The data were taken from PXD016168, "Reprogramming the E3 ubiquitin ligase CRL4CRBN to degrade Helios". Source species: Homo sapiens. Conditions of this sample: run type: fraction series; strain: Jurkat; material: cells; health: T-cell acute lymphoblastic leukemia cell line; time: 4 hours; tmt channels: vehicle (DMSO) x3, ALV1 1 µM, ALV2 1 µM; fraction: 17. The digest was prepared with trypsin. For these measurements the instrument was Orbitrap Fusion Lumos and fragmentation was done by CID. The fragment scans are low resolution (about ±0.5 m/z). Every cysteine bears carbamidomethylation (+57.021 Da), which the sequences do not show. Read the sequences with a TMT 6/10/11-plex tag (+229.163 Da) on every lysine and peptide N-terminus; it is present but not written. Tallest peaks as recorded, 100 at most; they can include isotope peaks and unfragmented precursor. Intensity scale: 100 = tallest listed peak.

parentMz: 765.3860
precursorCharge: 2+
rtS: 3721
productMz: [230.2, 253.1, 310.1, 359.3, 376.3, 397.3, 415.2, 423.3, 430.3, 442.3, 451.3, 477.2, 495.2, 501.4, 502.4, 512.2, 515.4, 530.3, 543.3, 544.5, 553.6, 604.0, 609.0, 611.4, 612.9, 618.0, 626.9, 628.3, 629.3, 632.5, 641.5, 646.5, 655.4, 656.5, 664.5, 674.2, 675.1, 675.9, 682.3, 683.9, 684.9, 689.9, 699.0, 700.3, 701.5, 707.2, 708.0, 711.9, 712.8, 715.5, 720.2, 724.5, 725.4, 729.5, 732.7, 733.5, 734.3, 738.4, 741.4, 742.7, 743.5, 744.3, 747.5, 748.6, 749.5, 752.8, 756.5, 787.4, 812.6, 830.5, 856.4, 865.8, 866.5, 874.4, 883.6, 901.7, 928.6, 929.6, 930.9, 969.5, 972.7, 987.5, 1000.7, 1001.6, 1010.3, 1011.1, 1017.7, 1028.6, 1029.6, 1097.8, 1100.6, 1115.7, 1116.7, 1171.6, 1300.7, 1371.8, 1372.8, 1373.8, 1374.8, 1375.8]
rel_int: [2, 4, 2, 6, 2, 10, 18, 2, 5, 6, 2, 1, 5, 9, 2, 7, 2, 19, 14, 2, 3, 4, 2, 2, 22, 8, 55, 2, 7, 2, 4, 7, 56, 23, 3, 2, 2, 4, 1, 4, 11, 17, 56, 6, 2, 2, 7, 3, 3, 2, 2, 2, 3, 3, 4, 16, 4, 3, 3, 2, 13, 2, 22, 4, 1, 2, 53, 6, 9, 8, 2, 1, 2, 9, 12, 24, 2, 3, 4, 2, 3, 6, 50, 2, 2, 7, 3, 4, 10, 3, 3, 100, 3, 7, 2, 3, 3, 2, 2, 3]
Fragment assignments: 415.2 y4, 530.3 y5 +D, 629.3 y6 +V, 700.3 y7 +A, 787.4 y8 +S, 874.4 y9 +S, 987.5 y10 +L, 1100.6 y11 +L, 1171.6 y12 +A, 359.3 b1 +E, 430.3 b2 +A, 543.3 b3 +L, 656.5 b4 +L, 743.5 b5 +S, 830.5 b6 +S, 901.7 b7 +A, 1000.7 b8 +V, 1115.7 b9 +D, 626.9 b10^2 +H, 655.4 b11^2 +G, 699.0 b12^2 +S, 512.2 y5-18, 812.6 b6-18, 883.6 b7-18, 1097.8 b9-18, 689.9 b12-18^2, 972.7 a8, 756.5 p-18^2, 544.5 b3 13C, 701.5 y7 13C, 744.3 b5 13C, 1001.6 b8 13C, 1116.7 b9 13C
Potential peptides:
- EALLSSAVDHGSD	very high
Modifications: only the fixed ones; Chemical formula: C61[13C]4H105N16[15N]O25; Calculated monoisotopic mass: 1528.7572 Da; Matched intensity: 69%; Backbone bonds with an ion: 12 of 12; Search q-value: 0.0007; Neutral mass: 1528.757 Da; Termini: one end was not made by the enzyme; Residues whose order the peaks leave open: none